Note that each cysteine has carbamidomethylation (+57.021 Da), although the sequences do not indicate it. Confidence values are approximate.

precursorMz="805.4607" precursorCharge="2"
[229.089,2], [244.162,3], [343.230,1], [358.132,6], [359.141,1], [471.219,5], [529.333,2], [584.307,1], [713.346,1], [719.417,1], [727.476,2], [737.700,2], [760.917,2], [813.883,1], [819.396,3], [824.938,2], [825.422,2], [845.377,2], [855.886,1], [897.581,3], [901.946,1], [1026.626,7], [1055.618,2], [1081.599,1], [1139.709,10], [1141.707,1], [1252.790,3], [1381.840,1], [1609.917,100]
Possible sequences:
* NNEIIEGIVVSVVPK, 99%
Mods: none; Calculated monoisotopic mass: 1608.9087 Da; Error: -1.1 ppm; Bonds covered: 9 of 14; Order taken from the database: G7-I8, S11-V12, P14-K15
Peaks accounted for: 1609.917 -> precursor | 1139.709 -> y11 | 1026.626 -> y10 | 358.132 -> b3 | 471.219 -> b4 | 897.581 -> y9 | 1252.790 -> y12 | 244.162 -> y2 | 229.089 -> b2 | 529.333 -> y5 | 727.476 -> y7 | 584.307 -> b5 | 343.230 -> y3 | 713.346 -> b6 | 1381.840 -> y13 | 1081.599 -> b10

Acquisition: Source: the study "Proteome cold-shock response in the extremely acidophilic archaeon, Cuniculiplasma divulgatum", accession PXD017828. Sample: Cuniculiplasma divulgatum. The sample: strain: S5 (JCM 30642T); material: cells; medium: modified DSMZ medium 88. Enzyme: trypsin.